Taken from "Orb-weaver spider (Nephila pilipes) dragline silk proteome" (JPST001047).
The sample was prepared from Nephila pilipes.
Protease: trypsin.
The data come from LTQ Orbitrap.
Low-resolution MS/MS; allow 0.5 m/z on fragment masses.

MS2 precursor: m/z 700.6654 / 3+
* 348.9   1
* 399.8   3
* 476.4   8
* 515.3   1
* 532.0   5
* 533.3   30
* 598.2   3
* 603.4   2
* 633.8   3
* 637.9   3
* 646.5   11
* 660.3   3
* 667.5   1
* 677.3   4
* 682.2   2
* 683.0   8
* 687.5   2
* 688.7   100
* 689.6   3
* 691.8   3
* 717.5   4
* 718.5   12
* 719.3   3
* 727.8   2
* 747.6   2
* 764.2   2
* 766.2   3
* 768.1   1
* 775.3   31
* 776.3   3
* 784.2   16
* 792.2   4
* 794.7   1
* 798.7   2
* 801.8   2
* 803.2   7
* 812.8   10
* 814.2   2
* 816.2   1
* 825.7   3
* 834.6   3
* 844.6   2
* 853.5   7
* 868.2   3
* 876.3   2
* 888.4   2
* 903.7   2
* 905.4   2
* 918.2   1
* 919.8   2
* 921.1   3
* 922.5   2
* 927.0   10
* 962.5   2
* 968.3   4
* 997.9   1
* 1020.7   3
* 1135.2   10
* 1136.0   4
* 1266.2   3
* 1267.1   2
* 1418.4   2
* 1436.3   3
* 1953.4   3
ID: TGAFTADQLDDMSTIGDTLK [99%]
Modifications: none
Organism: Nephila pilipes
Observed mass: 2098.974 Da
Order not shown by the fragments: T1-L9, D17-T18, L19-K20
Labelled peaks:
* 348.9   1 [?]
* 399.8   3 [?]
* 476.4   8 [y4]
* 515.3   1 [?]
* 532.0   5 [y10-H2O^2]
* 533.3   30 [y5]
* 598.2   3 [?]
* 603.4   2 [?]
* 633.8   3 [b12^2]
* 637.9   3 [?]
* 646.5   11 [y6]
* 660.3   3 [?]
* 667.5   1 [?]
* 677.3   4 [b13^2]
* 682.2   2 [?]
* 683.0   8 [?]
* 687.5   2 [?]
* 688.7   100 [?]
* 689.6   3 [?]
* 691.8   3 [?]
* 717.5   4 [?]
* 718.5   12 [y13^2 or b14-H2O^2]
* 719.3   3 [?]
* 727.8   2 [?]
* 747.6   2 [y7]
* 764.2   2 [?]
* 766.2   3 [?]
* 768.1   1 [?]
* 775.3   31 [b8-NH3 or b15-H2O^2]
* 776.3   3 [?]
* 784.2   16 [b15^2]
* 792.2   4 [?]
* 794.7   1 [?]
* 798.7   2 [?]
* 801.8   2 [?]
* 803.2   7 [y15-H2O^2]
* 812.8   10 [?]
* 814.2   2 [?]
* 816.2   1 [?]
* 825.7   3 [?]
* 834.6   3 [y8]
* 844.6   2 [?]
* 853.5   7 [y16-H2O^2]
* 868.2   3 [?]
* 876.3   2 [?]
* 888.4   2 [?]
* 903.7   2 [?]
* 905.4   2 [b9]
* 918.2   1 [?]
* 919.8   2 [?]
* 921.1   3 [b18^2]
* 922.5   2 [?]
* 927.0   10 [y17-H2O^2]
* 962.5   2 [?]
* 968.3   4 [?]
* 997.9   1 [?]
* 1020.7   3 [b10]
* 1135.2   10 [b11]
* 1136.0   4 [?]
* 1266.2   3 [?]
* 1267.1   2 [?]
* 1418.4   2 [?]
* 1436.3   3 [?]
* 1953.4   3 [?]